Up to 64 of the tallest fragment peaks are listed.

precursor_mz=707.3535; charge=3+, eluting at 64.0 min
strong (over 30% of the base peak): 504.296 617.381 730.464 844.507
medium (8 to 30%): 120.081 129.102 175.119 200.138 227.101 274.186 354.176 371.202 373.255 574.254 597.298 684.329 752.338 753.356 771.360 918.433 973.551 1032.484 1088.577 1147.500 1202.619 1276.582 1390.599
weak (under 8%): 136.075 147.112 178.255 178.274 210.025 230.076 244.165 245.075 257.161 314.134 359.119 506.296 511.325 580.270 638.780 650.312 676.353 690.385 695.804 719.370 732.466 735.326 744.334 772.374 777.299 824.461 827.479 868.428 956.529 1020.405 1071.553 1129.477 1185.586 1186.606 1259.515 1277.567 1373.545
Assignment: AKGNPESSFNDENLLMVVR (0.95)
Monoisotopic mass: 2119.0368 Da | Precursor error: +0.9 ppm | Explained intensity: 77% | Protein's organism: Mus musculus | Stretches of unproven order: A1-K2, P5-E6
Fragment annotation:
m/z 175.119: y1
m/z 274.186: y2
m/z 373.255: y3
m/z 504.296: y4
m/z 617.381: y5
m/z 730.464: y6
m/z 844.507: y7
m/z 973.551: y8
m/z 1088.577: y9
m/z 1202.619: y10
m/z 200.138: b2
m/z 257.161: b3
m/z 371.202: b4
m/z 597.298: b6
m/z 684.329: b7
m/z 771.360: b8
m/z 918.433: b9
m/z 1147.500: b11
m/z 574.254: b11++
m/z 638.780: b12++
m/z 695.804: b13++
m/z 752.338: b14++
m/z 827.479: y7-NH3
m/z 956.529: y8-NH3
m/z 1071.553: y9-NH3
m/z 1185.586: y10-NH3
m/z 120.081: b3-H2O++
m/z 354.176: b4-NH3
m/z 580.270: b6-NH3
m/z 753.356: b8-H2O
m/z 1259.515: b12-NH3
m/z 227.101: PE internal
m/z 230.076: ND internal
m/z 245.075: DE internal
m/z 314.134: PES internal
m/z 359.119: NDE internal

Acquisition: The sample comes from Mus musculus. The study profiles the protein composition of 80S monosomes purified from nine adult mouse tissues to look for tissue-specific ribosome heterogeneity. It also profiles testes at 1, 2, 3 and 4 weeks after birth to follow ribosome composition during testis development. Experimental condition: material: liver; time: adult; extract: 80S ribosome (monosome) proteins. enzyme=trypsin. Spectra were recorded on Orbitrap Fusion Lumos using HCD fragmentation.